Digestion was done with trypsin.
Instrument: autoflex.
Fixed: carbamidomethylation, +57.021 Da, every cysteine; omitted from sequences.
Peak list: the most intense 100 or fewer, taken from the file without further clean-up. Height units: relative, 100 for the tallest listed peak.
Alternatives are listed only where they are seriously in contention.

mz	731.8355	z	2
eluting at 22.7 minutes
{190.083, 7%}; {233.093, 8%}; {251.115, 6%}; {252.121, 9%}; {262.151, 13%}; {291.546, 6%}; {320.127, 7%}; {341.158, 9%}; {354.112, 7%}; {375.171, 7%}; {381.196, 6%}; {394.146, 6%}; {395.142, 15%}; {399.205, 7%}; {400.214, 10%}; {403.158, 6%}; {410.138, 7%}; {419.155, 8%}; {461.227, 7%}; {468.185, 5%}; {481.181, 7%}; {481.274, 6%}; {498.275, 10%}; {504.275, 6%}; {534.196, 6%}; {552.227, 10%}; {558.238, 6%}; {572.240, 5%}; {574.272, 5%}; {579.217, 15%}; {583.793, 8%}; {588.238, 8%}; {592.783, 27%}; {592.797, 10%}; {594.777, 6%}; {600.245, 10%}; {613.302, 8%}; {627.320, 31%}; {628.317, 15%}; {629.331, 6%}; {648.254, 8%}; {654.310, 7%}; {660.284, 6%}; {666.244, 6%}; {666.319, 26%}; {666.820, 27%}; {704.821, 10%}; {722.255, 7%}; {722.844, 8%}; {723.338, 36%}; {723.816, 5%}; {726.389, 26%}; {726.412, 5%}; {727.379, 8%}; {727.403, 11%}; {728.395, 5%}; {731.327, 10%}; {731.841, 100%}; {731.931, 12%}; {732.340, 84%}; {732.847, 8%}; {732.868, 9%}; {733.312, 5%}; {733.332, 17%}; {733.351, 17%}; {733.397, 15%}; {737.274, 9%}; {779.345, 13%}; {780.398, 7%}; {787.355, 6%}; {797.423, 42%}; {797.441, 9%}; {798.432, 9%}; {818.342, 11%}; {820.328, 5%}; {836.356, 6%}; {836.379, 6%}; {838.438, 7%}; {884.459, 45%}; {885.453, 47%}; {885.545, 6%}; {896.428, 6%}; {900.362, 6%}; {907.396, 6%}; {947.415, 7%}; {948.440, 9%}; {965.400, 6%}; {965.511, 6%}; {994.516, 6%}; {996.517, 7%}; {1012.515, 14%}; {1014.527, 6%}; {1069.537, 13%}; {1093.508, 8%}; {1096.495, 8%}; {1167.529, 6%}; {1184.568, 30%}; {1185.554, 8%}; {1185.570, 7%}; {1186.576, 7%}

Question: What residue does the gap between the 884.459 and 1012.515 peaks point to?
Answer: For a gap of 128.056, the match is glutamine (Q), with residue mass 128.059.

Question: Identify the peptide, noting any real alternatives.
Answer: MFDGQSAVEVHSR (0.99)

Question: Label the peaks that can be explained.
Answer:
- y2, 262.151
- y3-H2O, 381.196
- b3, 394.146
- y3, 399.205
- y4, 498.275
- b5, 579.217
- y11²⁺, 592.783
- y5, 627.320
- b6, 666.244
- y12²⁺, 666.319
- y12²⁺+i, 666.820
- parent-H2O²⁺, 722.844
- y6, 726.389
- parent²⁺, 731.841
- parent²⁺+i, 732.340
- parent²⁺+2i, 732.847
- y7-NH3, 780.398
- y7, 797.423
- y7+i, 798.432
- b8-H2O, 818.342
- b8, 836.356
- y8, 884.459
- b9, 965.400
- y9-H2O, 994.516
- y9, 1012.515
- y10, 1069.537
- y11-NH3, 1167.529
- y11, 1184.568
- y11+i, 1185.570
- y11+2i, 1186.576